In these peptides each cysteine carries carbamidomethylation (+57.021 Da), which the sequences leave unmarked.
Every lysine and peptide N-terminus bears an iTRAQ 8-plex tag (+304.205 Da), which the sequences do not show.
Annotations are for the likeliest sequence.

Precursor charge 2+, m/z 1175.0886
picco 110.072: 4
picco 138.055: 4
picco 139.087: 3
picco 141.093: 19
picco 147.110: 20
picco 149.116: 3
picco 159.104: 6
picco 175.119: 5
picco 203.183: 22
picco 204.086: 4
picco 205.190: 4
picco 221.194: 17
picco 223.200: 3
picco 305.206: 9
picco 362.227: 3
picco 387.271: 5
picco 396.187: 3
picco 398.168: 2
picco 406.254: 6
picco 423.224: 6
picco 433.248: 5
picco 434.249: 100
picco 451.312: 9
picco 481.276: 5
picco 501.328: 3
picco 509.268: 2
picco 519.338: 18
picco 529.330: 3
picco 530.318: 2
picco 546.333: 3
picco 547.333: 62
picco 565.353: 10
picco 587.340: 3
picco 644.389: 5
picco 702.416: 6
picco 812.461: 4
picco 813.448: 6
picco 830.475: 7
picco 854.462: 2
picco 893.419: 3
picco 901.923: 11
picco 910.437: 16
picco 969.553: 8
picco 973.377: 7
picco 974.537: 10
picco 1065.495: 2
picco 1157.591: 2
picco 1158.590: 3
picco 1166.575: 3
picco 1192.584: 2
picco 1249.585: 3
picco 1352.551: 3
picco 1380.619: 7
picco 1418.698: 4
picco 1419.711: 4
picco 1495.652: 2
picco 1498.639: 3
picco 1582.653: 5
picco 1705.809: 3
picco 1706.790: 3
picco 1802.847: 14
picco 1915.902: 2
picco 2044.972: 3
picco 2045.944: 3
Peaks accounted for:
mz,ion
451.31,y1+
565.35,y2+
702.42,y3+
830.48,y4+
1192.58,y7+
1249.59,y8+
1380.62,y9+
1495.65,y10+
1705.81,y12+
1802.85,y13+
901.92,y13++
1915.90,y14+
434.25,b1+
547.33,b2+
644.39,b3+
969.55,b6+
812.46,y4-H2O+
813.45,y4-NH3+
893.42,y13-NH3++
529.33,b2-H2O+
406.25,a1+
519.34,a2+
1166.58,parent-NH3++
423.22,internal PPLD
110.07,imm H
Possible identities: {"ELPPLDMGSCDQHNK": "very strong, 99%"}
Modified residues: only the fixed ones
Chemical formula: C85[13C]14H161N27[15N]2O32S2
Calculated monoisotopic mass: 2348.1714 Da
Bonds covered: 11 of 14
Protein's organism: Penaeus vannamei
Specificity: one end was not made by the enzyme

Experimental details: The sample was prepared from Penaeus vannamei. Sample conditions: material: hepatopancreas; treatment: white spot syndrome virus infection; time: 12 h post infection. The digestion used trypsin. MS/MS acquired on Q Exactive HF.